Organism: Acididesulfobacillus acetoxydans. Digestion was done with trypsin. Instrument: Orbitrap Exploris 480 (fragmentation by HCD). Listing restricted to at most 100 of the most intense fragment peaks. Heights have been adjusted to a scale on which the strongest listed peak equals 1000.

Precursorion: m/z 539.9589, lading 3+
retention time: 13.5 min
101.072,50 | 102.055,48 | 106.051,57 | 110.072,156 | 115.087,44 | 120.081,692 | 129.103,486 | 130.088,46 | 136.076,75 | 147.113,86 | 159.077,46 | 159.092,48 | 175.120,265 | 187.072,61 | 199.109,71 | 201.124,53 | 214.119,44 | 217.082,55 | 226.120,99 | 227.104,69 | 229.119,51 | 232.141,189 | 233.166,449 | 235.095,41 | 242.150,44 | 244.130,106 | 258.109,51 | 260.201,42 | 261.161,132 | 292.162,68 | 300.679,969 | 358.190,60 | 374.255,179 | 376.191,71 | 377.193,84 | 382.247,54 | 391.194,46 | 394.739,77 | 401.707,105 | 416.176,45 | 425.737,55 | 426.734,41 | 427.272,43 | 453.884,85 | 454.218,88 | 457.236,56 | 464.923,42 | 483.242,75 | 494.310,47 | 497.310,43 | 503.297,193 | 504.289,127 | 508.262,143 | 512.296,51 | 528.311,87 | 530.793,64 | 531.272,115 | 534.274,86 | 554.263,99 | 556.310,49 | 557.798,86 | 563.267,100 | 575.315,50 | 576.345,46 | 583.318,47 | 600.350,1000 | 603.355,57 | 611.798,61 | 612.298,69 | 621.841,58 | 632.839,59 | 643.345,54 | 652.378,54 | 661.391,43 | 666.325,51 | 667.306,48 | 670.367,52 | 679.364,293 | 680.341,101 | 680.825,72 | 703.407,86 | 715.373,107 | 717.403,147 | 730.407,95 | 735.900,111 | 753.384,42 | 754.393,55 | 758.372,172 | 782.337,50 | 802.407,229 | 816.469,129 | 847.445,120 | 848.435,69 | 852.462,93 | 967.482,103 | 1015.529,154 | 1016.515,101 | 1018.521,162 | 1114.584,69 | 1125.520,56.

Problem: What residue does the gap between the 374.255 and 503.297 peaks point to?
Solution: The gap amounts to 129.042; the matching residue is glutamate (E) at residue mass 129.043.

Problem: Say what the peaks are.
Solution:
102.055 Imm-E
120.081 Imm-F
175.120 y1+
199.109 int(PE-CO)
201.124 int(LD-CO)
214.119 int(VGG)
227.104 int(PE)
229.119 int(LD)
233.166 a2+
244.130 b4-NH3++
261.161 b2+
292.162 y5-NH3++
300.679 y5++
358.190 y6++
374.255 y3+
376.191 b3+
401.707 y7++
503.297 y4+
504.289 b4+
508.262 y10++
534.274 precursor-NH3+++
557.798 y11++
583.318 y5-NH3+
600.350 y5+
603.355 b5+
621.841 y12++
643.345 b6-NH3+
670.367 y13-H2O++
679.364 y13++
715.373 y6+
717.403 b7+
735.900 y14++
802.407 y7+
816.469 b8+
1015.529 y10+
1018.521 b10+
1114.584 y11+

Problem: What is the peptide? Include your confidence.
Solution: FLDKVGGVSDPEAKR
Est. probability: 0.99

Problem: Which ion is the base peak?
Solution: The ion observed at m/z 600.350 is y5+. It represents the last 5 residues (PEAKR), charge 1+.

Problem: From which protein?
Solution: GMP synthase [glutamine-hydrolyzing] (guaA, A0A8S0VWK5), residues 285 to 299.